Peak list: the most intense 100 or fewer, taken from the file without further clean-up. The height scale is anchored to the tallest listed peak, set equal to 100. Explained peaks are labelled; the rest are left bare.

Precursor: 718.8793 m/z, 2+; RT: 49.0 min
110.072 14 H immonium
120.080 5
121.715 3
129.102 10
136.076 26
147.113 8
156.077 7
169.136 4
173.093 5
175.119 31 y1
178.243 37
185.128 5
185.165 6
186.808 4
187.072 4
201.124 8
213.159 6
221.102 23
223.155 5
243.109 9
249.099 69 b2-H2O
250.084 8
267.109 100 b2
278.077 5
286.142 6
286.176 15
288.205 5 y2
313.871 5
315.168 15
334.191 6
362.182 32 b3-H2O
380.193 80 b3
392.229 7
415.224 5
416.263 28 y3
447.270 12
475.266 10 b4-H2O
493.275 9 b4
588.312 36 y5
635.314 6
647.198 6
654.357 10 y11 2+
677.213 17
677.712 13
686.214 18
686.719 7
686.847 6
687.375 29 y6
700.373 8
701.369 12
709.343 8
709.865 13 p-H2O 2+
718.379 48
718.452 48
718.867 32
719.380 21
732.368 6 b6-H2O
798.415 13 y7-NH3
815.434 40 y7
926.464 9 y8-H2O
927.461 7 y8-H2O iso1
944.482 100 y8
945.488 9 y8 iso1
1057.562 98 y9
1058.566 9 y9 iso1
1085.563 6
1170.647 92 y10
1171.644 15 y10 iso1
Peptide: EHLIEQVGDQLR - 99%
Calculated mass: 1435.7419 Da
Precursor error: +1.5 ppm
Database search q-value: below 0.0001

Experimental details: The sample under study is from Moorella thermoacetica ATCC 39073. Sample details: strain: ATCC 39073. enzyme=trypsin. Instrument: Orbitrap Fusion Lumos, HCD.